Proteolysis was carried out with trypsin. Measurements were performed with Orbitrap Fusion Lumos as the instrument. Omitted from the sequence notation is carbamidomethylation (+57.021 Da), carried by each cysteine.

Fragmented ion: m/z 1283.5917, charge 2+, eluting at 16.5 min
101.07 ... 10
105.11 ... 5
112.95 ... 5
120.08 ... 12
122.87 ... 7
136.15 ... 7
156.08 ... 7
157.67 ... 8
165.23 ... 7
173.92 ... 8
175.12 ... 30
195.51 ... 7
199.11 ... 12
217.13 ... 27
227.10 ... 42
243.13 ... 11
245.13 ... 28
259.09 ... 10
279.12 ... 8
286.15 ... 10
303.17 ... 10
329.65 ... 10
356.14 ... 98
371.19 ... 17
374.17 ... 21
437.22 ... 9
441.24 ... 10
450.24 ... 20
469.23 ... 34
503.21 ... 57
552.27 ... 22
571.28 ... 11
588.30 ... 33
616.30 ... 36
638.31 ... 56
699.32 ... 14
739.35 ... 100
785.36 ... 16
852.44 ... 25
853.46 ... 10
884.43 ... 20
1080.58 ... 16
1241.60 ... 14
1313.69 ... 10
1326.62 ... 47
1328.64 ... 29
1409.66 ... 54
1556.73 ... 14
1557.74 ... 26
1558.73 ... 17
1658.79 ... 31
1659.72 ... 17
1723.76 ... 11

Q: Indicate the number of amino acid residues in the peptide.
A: The peptide is 21 residues long.

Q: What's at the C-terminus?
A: That is arginine (R).

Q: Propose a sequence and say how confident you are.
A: FPEELTQTFM(ox)SCNLITGMFQR
Reliability: 99%
Other contenders: none

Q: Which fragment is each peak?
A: 175.12 (y_1), 303.17 (y_2), 450.24 (y_3), 638.31 (y_5), 739.35 (y_6), 852.44 (y_7), 1326.62 (y_11), 245.13 (b_2), 374.17 (b_3), 503.21 (b_4), 616.30 (b_5), 286.15 (y_2-NH3), 1409.66 (y_12-CH4SO), 1556.73 (y_13-CH4SO), 217.13 (a_2), 588.30 (a_5), 199.11 (int PE-CO), 227.10 (int PE), 243.13 (int EL), 259.09 (int EE), 279.12 (int MF), 356.14 (int PEE), 469.23 (int PEEL), 101.07 (immonium Q), 120.08 (immonium F)

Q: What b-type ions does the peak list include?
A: b2, b3, b4 and b5.

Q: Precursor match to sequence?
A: Expected m/z 1283.5924; deviation -0.5 ppm.

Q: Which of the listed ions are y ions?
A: y1, y2, y3, y5, y6, y7 and y11.

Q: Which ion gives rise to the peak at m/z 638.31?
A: It is y_5 at m/z 638.31: the last 5 residues (GMFQR), charge 1+.